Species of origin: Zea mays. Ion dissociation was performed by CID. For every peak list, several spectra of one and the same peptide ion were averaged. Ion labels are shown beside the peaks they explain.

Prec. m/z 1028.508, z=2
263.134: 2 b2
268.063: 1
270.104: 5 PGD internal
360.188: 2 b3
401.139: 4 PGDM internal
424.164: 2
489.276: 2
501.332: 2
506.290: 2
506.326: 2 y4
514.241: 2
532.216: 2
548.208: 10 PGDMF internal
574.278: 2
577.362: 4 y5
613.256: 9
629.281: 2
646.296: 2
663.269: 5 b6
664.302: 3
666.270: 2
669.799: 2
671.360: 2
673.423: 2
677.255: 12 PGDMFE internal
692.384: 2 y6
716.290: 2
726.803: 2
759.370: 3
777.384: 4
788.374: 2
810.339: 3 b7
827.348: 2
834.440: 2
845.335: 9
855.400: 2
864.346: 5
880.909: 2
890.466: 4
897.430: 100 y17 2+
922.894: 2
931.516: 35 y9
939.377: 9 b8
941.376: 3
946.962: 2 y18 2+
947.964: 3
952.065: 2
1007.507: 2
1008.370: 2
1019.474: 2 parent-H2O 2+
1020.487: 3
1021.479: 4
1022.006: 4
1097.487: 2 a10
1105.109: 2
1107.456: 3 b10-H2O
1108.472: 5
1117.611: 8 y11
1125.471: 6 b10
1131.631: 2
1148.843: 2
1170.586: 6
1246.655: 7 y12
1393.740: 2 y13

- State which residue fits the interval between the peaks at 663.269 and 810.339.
  With a residue mass of 147.068, phenylalanine (F) matches the gap of 147.070.

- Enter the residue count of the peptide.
  The peptide has 19 residues.

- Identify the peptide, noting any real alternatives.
  YVPGDMFESVPAADAVFLK
Chance of being right: 0.99

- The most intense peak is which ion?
  mz=897.430; ion=y17 2+; description=the last 17 residues (PGDMFESVPAADAVFLK), charge 2+

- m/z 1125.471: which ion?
  It is b10 at m/z 1125.471: the first 10 residues (YVPGDMFESV), charge 1+.

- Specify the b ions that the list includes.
  b2, b3, b6, b7, b8 and b10.